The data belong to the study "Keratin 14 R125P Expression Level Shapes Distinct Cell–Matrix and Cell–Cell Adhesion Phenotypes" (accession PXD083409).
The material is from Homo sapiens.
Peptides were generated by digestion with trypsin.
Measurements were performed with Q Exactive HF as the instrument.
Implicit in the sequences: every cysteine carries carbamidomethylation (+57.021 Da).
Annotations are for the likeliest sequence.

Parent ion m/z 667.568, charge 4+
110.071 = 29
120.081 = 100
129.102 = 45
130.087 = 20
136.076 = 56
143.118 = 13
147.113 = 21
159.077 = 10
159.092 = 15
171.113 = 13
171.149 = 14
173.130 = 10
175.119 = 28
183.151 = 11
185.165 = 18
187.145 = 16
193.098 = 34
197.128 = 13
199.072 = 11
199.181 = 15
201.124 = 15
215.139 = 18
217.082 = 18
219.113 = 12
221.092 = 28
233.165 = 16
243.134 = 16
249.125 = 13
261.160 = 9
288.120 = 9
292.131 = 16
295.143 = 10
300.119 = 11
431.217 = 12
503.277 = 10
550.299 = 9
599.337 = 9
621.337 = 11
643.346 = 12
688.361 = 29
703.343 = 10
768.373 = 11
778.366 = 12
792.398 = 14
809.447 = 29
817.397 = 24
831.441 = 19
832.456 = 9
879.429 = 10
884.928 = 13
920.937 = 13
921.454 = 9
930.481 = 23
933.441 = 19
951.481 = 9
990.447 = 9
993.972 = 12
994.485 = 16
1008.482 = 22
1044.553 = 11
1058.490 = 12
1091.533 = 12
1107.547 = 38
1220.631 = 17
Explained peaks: imm(F) 120.08, imm(Y) 136.08, y4+++ 193.10, y1 175.12, b2 221.09, b3 292.13, y15++ 884.93, y6 778.37, y17++ 993.97, y18++ 1058.49, y9 1091.53, y12++ 703.34
Possible identities:
1) GYAFIEFASFEDAKEALNSCNKR (highly likely, 90%)
Mods: only the fixed ones; Elemental formula: C118H175N31O38S; Monoisotopic mass: 2666.2435 Da; Bonds covered: 10 of 22; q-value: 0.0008; From protein: Nucleolin (NCL, P19338); Protein positions: 524-546